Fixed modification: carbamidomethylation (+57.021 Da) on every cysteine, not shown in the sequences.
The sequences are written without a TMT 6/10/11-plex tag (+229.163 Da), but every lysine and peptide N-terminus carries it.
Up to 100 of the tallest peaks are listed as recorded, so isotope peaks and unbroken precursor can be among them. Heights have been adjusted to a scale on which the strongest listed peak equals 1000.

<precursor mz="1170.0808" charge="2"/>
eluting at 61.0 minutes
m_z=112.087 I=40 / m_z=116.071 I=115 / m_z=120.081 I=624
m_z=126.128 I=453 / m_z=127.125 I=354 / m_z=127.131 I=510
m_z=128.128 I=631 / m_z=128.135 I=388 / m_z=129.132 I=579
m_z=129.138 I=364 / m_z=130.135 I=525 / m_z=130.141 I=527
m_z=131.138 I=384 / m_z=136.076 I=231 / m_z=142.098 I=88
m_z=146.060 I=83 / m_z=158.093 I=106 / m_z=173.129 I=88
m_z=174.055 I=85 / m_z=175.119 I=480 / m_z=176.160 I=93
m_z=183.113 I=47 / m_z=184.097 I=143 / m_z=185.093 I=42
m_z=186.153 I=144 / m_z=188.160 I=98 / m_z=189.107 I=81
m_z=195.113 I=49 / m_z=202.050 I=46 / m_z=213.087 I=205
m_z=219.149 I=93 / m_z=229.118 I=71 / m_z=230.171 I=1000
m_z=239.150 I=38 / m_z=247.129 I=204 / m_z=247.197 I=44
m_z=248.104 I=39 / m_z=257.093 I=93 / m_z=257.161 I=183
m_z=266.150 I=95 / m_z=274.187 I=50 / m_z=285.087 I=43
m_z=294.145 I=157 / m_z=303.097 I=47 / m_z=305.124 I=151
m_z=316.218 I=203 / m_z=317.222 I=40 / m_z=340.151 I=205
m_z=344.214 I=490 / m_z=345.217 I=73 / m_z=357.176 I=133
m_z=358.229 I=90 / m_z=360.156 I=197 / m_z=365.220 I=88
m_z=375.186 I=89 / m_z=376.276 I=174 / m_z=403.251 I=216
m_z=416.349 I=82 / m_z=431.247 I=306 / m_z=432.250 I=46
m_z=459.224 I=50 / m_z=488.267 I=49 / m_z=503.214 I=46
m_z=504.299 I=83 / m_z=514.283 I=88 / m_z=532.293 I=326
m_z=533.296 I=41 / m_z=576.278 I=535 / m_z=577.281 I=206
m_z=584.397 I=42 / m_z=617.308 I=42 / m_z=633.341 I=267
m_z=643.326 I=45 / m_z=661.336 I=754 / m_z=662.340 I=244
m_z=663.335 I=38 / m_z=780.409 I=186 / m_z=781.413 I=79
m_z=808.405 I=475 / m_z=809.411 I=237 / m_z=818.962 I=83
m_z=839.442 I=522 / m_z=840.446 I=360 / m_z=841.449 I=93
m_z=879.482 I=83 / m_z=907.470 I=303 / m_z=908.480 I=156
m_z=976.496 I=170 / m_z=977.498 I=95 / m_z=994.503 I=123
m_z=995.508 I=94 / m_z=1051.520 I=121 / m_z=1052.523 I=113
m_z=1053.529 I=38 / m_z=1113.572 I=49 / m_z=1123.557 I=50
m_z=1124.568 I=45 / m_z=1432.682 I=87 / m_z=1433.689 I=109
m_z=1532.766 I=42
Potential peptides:
  NSTEFVSFFPDFVW[Dioxidation]TVR	highly likely, 85%
  other	less likely, 15%
Formula: C108[13C]4H156N23[15N]O31 | Calculated monoisotopic mass: 2338.1473 Da | Precursor mass error: -0.1 ppm | Intensity explained: 80% | Bonds covered: 11 of 16 | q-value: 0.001 | Residues whose order the peaks leave open: P10-D11, F12-T15
Peak annotations: 175.12 y1 | 274.19 y2 | 839.44 y6 | 1051.52 y8 | 1432.68 y11 | 344.21 b1 | 431.25 b2 | 532.29 b3 | 661.34 b4 | 808.41 b5 | 907.47 b6 | 994.50 b7 | 158.09 y1-NH3 | 257.16 y2-NH3 | 576.28 y4-NH3 | 514.28 b3-H2O | 643.33 b4-H2O | 976.50 b7-H2O | 1123.56 b8-H2O | 316.22 a1 | 403.25 a2 | 504.30 a3 | 633.34 a4 | 780.41 a5 | 879.48 a6 | 185.09 internal-PD-CO | 213.09 internal-PD | 360.16 internal-FPD | 459.22 internal-PDFV | 112.09 Imm-R-NH3 | 120.08 Imm-F | 230.17 tag ion | 126.13 reporter ion | 127.13 reporter ion | 127.13 reporter ion | 128.13 reporter ion | 128.14 reporter ion | 129.13 reporter ion | 129.14 reporter ion | 130.14 reporter ion | 130.14 reporter ion | 131.14 reporter ion | 317.22 a1 13C | 345.22 b1 13C | 432.25 b2 13C | 533.30 b3 13C | 577.28 y4-NH3 13C | 662.34 b4 13C | 781.41 a5 13C | 809.41 b5 13C | 840.45 y6 13C | 841.45 y6 13C2 | 908.48 b6 13C | 977.50 b7-H2O 13C | 995.51 b7 13C | 1052.52 y8 13C | 1053.53 y8 13C2 | 1124.57 b8-H2O 13C | 1433.69 y11 13C

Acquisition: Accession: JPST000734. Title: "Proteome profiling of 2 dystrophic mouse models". The biological source of the sample is Mus musculus. The sample: strain: C57BL/6 background; material: tibialis anterior muscle; health: mixed: healthy and Duchenne muscular dystrophy models; time: 16 weeks of age; multiplexed genotypes: wild type, mdx, mdx52 (3 mice each); fraction: IEF fraction 35. The proteins were cleaved with trypsin. Spectra were acquired by HCD fragmentation; the instrument was Q Exactive.